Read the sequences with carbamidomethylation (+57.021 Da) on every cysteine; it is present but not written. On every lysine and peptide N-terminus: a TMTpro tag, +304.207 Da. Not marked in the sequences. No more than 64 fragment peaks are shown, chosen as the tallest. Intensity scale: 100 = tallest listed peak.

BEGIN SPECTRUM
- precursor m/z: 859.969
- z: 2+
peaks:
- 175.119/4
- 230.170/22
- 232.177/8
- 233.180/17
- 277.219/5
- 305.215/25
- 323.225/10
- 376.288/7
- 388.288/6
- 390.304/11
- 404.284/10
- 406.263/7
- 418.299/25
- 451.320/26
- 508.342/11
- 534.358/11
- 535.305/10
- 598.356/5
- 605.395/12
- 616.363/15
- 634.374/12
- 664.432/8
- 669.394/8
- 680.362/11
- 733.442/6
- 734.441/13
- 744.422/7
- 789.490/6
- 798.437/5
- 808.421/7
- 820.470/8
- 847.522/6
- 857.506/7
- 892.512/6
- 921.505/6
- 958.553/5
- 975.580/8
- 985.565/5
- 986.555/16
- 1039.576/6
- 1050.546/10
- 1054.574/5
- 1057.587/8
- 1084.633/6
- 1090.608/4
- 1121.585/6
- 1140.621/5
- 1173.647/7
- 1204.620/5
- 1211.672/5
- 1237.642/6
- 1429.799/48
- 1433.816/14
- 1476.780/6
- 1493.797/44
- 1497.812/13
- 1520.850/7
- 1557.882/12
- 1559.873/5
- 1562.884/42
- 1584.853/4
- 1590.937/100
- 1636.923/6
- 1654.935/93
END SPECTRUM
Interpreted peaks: y1 451.32 | y2 598.36 | y3 669.39 | y4 798.44 | y6 1039.58 | b1 418.30 | b3 680.36 | b4 808.42 | b5 921.51 | b6 1050.55 | b7 1121.59 | y2-64 534.36 | y3-64 605.40 | y4-64 734.44 | y5-64 847.52 | y6-64 975.58 | y7-64 1090.61 | y8-64 1237.64 | b3-64 616.36 | b4-64 744.42 | b5-64 857.51 | b6-64 986.56 | b7-64 1057.59 | b8-64 1204.62 | a1 390.30 | intact tag 305.22
Putative peptide: LM(ox)DQLEAM(ox)K (0.90)
Mods: oxidation on M2 and oxidation on M8
Chemical formula: C61[13C]14H129N13[15N]4O23S2
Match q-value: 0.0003

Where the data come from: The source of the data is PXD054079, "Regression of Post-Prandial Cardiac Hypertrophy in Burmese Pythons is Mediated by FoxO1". The biological material was derived from Python bivittatus. Experimental condition: material: heart ventricle tissue; mixed: pooled feeding timepoints (TMT multiplex). Digest: trypsin. Instrument for these spectra: Q Exactive HF-X. Multiply charged fragments may be listed at their singly charged m/z, since the data were charge-deconvoluted.